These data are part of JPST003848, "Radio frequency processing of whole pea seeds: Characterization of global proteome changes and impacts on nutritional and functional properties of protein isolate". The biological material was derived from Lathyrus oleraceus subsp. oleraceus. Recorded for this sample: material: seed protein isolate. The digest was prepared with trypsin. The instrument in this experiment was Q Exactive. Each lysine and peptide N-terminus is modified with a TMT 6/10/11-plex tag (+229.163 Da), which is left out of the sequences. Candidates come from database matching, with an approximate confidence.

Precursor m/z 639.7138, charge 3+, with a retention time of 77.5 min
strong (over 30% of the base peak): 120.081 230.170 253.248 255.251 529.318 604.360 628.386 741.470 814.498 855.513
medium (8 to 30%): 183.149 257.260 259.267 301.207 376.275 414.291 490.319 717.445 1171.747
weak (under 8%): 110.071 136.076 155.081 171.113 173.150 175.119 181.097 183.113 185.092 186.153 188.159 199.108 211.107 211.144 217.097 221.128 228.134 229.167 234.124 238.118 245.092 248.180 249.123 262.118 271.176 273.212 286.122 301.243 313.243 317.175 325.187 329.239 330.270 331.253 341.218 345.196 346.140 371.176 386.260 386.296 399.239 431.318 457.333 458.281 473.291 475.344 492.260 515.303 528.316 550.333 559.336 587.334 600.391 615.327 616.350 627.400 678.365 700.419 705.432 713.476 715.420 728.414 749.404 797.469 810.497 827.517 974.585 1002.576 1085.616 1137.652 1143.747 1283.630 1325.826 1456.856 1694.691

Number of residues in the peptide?
13 residues.

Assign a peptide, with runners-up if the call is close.
ALDVLNFTPLNNK, probability 0.99

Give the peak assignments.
{"b3": 529.318, "b4": 628.386, "imm. F": 120.081, "whole tag": 230.170, "b6": 855.513, "y5": 814.498, "b5": 741.470, "y3": 604.360, "y1": 376.275, "y2": 490.319, "PL-CO internal": 183.149, "y4": 717.445, "b1": 301.207, "b2": 414.291, "y3-NH3": 587.334, "a6": 827.517, "y5-NH3": 797.469, "a4": 600.391, "b7": 1002.576, "LN internal": 228.134, "PL internal": 211.144, "a1": 273.212, "a5": 713.476, "FT internal": 249.123, "FT-CO internal": 221.128, "NF internal": 262.118, "a7": 974.585, "y2-NH3": 473.291, "PLN internal": 325.187, "NF-CO internal": 234.124, "TP-CO internal": 171.113, "y6++": 458.281, "TP-H2O internal": 181.097, "y4-NH3": 700.419, "y5-NH3++": 399.239, "TP internal": 199.108, "a2": 386.296, "b8-H2O": 1085.616}

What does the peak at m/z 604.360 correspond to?
Assignment for m/z 604.360: y3, i.e. the last 3 residues (NNK), charge 1+.

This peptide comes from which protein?
Polyadenylate-binding protein (KIW84_060351, A0A9D4W2D5, Pisum sativum), residues 86 to 98.

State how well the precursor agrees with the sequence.
The error is +3.1 ppm, given a calculated m/z of 639.7118.

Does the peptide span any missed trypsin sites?
None were missed.